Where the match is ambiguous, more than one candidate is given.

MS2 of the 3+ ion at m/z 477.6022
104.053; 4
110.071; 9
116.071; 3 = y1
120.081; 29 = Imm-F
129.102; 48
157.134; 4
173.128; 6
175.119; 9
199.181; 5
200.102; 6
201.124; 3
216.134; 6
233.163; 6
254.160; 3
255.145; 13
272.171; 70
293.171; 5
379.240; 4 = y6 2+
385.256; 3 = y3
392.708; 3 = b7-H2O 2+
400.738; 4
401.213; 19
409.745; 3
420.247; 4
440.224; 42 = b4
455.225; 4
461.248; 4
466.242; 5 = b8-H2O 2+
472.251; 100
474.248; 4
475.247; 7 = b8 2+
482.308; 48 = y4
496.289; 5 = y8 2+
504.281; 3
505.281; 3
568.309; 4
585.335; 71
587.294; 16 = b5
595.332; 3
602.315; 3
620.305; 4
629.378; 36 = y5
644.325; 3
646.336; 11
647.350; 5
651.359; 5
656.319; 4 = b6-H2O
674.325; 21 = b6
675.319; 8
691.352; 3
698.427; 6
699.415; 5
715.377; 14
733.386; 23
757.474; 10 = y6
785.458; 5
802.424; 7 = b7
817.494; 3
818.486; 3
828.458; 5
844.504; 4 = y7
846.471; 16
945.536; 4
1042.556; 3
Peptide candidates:
1. RAPDFSKFPRLP (0.95)
Modifications: none
Chemical formula: C67H103N19O16
Theoretical neutral mass: 1429.7830 Da
Error: +1.2 ppm
Backbone bonds with an ion: 7 of 11
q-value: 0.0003
Taxon: Akkermansia muciniphila
Residues whose order the peaks leave open: R1-D4, R10-L11
Likely interfering peptide: LFKDAASLLAEPR [z=3] - y1 175.119, y2 272.171, y3 401.213, y4 472.251, b4 504.281, y5 585.335, b7 733.386, y7 785.458, b8 846.471, y10 1042.556

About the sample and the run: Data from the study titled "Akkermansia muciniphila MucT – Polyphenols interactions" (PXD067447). Organism: Akkermansia muciniphila ATCC BAA-835. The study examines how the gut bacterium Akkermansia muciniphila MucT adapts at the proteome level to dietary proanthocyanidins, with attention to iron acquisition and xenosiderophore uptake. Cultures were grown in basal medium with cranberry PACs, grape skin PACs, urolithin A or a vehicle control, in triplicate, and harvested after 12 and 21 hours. Experimental condition: strain: MucT (ATCC BAA-835); material: cells; medium: basal medium; treatment: vehicle control; time: 21 h. Protein digestion was performed with trypsin. Instrument and fragmentation method: Orbitrap Exploris 480, HCD.